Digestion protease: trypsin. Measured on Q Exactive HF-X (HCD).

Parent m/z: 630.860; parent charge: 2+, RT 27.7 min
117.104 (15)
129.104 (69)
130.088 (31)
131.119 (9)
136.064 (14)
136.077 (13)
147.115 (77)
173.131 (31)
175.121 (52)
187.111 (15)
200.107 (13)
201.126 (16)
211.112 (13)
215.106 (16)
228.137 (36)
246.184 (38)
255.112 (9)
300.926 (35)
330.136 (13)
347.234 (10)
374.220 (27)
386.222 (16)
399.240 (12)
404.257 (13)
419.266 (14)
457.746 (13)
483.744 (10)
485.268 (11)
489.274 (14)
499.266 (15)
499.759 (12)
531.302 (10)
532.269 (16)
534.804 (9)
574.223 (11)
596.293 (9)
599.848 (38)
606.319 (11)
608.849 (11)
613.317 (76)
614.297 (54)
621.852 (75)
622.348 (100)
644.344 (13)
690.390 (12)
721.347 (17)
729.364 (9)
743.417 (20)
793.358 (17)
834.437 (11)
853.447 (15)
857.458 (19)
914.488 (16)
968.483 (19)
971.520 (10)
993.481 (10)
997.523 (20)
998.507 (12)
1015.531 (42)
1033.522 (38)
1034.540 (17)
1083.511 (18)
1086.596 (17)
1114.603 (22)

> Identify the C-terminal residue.
K, lysine.

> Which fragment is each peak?
y1 +K (147.115), y2 +V (246.184), y3 +T (347.234), y4 +G (404.257), b3 +RLE (399.240), b6 +ASS (644.344), b7 +V (743.417), b8 +N (857.458), b9 +G (914.488), b9++ (457.746), b10 +T (1015.531), b11 +V (1114.603), y1-H2O (129.104), y1-NH3 (130.088), y11-H2O (1086.596), b10-H2O (997.523), b10-NH3 (998.507), b10-H2O++ (499.266), b10-NH3++ (499.759), p-H2O++ (621.852), p-NH3++ (622.348)

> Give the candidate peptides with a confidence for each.
1) RLEASSVNGTVK - very high, 99%

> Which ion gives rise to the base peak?
m/z 622.348 corresponds to p-NH3++, i.e. the whole peptide after loss of ammonia.

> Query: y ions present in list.
y1, y2, y3 and y4.

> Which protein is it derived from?
Adhesin domain-containing protein (CKN69_00425, A0A7Z8G5Q1, Carnobacterium divergens), residues 442 to 453; number of other genes with the same peptide: 1.

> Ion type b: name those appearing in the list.
b3, b6, b7, b8, b9, b10 and b11.